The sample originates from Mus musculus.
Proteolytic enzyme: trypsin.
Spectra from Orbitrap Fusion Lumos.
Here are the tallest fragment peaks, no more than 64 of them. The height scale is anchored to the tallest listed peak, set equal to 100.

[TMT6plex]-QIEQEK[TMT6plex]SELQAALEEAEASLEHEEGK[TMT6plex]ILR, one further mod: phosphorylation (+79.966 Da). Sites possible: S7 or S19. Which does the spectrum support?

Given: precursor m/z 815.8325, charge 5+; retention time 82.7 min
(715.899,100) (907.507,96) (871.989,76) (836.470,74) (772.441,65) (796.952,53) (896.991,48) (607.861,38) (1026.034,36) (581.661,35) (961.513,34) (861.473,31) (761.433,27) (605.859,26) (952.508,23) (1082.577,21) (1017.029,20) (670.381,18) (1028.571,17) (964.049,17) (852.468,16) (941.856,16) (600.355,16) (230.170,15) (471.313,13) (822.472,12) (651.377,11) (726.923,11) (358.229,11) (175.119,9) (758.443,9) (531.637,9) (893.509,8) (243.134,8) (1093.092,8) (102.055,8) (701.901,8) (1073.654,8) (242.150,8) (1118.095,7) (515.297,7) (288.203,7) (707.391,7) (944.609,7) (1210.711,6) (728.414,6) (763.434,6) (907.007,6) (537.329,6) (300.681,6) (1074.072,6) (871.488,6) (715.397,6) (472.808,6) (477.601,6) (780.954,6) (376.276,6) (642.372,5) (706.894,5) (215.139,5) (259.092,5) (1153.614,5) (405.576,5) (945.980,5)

Checked against b(8)²⁺ at 715.899, b(11)²⁺ at 871.989 and b(12)²⁺ at 907.507: S19 fits, no fit for S7. The modification is placed on S19, which gives [TMT6plex]-QIEQEK[TMT6plex]SELQAALEEAEAS[Phospho]LEHEEGK[TMT6plex]ILR.

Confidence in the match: 0.99
Annotation: 102.055 is imm. E, 175.119 is y(1), 215.139 is internal IE-CO, 230.170 is intact tag, 242.150 is internal LQ, 243.134 is internal IE, 259.092 is internal EE, 288.203 is y(2), 358.229 is b(1), 471.313 is b(2), 472.808 is y(6)²⁺, 537.329 is y(7)²⁺, 600.355 is b(3), 605.859 is y(8)²⁺, 607.861 is b(6)²⁺, 642.372 is b(7)-H2O²⁺, 651.377 is b(7)²⁺, 670.381 is y(9)²⁺, 706.894 is b(8)-H2O²⁺, 707.391 is b(8)-NH3²⁺, 715.899 is b(8)²⁺, 726.923 is y(10)²⁺, 728.414 is b(4), 761.433 is y(11)-H3PO4²⁺, 763.434 is b(9)-H2O²⁺, 772.441 is b(9)²⁺, 796.952 is y(12)-H3PO4²⁺, 836.470 is b(10)²⁺, 861.473 is y(13)-H3PO4²⁺, 871.989 is b(11)²⁺, 896.991 is y(14)-H3PO4²⁺, 907.507 is b(12)²⁺, 944.609 is y(6), 945.980 is y(14)²⁺, 961.513 is y(15)-H3PO4²⁺, 964.049 is b(13)²⁺, 1026.034 is y(16)-H3PO4²⁺, 1028.571 is b(14)²⁺, 1073.654 is y(7), 1082.577 is y(17)-H3PO4²⁺, 1093.092 is b(15)²⁺, 1118.095 is y(18)-H3PO4²⁺, 1153.614 is y(19)-H3PO4²⁺, 1210.711 is y(8)